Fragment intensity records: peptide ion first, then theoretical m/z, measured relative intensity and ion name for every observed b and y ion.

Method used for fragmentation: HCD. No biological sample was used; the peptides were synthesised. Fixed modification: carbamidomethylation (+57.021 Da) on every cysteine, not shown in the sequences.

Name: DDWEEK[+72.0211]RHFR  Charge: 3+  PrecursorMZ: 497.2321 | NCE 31
#1 175.119	66 <y1>
#2 231.061	18 <b2>
#3 308.177	7 <y4^2+>
#4 322.187	7 <y2>
#5 408.235	11 <y5^2+>
#6 417.140	7 <b3>
#7 459.246	26 <y3>
#8 472.757	49 <y6^2+>
#9 537.278	100 <y7^2+>
#10 615.347	2 <y4>
#11 630.318	94 <y8^2+>
#12 687.831	13 <y9^2+>

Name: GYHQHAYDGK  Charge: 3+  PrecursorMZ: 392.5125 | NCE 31
#1 147.113	24 <y1>
#2 204.134	100 <y2>
#3 221.092	14 <b2>
#4 241.616	1 <y4^2+>
#5 277.134	1 <y5^2+>
#6 312.138	23 <b5^2+>
#7 319.161	53 <y3>
#8 347.656	24 <b6^2+>
#9 358.151	10 <b3>
#10 409.693	1 <y7^2+>
#11 429.188	8 <b7^2+>
#12 478.223	51 <y8^2+>
#13 482.225	29 <y4>
#14 486.210	8 <b4>
#15 486.702	32 <b8^2+>
#16 515.212	11 <b9^2+>
#17 553.262	31 <y5>
#18 623.268	7 <b5>
#19 690.321	8 <y6>
#20 694.306	9 <b6>
#21 818.379	2 <y7>
#22 857.369	1 <b7>

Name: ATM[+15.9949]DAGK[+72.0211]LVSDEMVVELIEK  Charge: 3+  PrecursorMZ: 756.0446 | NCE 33
#1 147.113	61 <y1>
#2 173.092	13 <b2>
#3 276.155	34 <y2>
#4 389.239	33 <y3>
#5 435.154	24 <b4>
#6 502.324	24 <y4>
#7 506.192	32 <b5>
#8 563.213	15 <b6>
#9 631.366	45 <y5>
#10 730.435	100 <y6>
#11 763.329	68 <b7>
#12 829.503	42 <y7>
#13 876.413	21 <b8>
#14 960.543	55 <y8>
#15 975.482	16 <b9>
#16 1089.586	24 <y9>
#17 1204.613	30 <y10>
#18 1291.645	36 <y11>

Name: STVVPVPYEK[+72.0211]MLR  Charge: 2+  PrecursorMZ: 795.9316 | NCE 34
#1 175.119	7 <y1>
#2 189.087	7 <b2>
#3 288.155	19 <b3>
#4 288.203	1 <y2>
#5 387.224	4 <b4>
#6 419.243	1 <y3>
#7 484.277	1 <b5>
#8 504.763	14 <y7^2+>
#9 554.297	1 <y8^2+>
#10 619.360	5 <y4>
#11 748.402	3 <y5>
#12 911.466	3 <y6>
#13 1008.518	36 <y7>
#14 1107.587	3 <y8>
#15 1204.639	100 <y9>
#16 1303.708	5 <y10>
#17 1402.776	1 <y11>

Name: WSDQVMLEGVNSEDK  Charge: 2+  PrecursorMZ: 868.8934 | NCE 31
#1 147.113	16 <y1>
#2 262.140	21 <y2>
#3 274.119	24 <b2>
#4 389.146	17 <b3>
#5 391.182	4 <y3>
#6 439.199	3 <y8^2+>
#7 478.214	20 <y4>
#8 517.204	25 <b4>
#9 592.257	43 <y5>
#10 616.273	15 <b5>
#11 691.326	8 <y6>
#12 732.338	2 <y13^2+>
#13 747.313	9 <b6>
#14 748.347	66 <y7>
#15 860.397	27 <b7>
#16 877.390	52 <y8>
#17 989.440	1 <b8>
#18 990.474	47 <y9>
#19 1046.461	1 <b9>
#20 1121.514	100 <y10>
#21 1220.583	28 <y11>
#22 1348.641	4 <y12>
#23 1463.668	10 <y13>
#24 1550.700	9 <y14>
#25 1590.674	1 <b14>

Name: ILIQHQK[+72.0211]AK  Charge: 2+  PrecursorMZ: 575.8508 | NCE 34
#1 147.113	19 <y1>
#2 218.150	12 <y2>
#3 227.175	100 <b2>
#4 340.259	7 <b3>
#5 342.195	12 <y5^2+>
#6 406.225	8 <y6^2+>
#7 418.266	25 <y3>
#8 462.767	49 <y7^2+>
#9 467.279	2 <b7^2+>
#10 468.318	3 <b4>
#11 519.309	46 <y8^2+>
#12 546.325	35 <y4>
#13 605.377	4 <b5>
#14 683.383	92 <y5>
#15 733.436	7 <b6>
#16 811.442	61 <y6>
#17 924.526	91 <y7>
#18 933.552	7 <b7>
#19 1004.589	6 <b8>
#20 1037.610	17 <y8>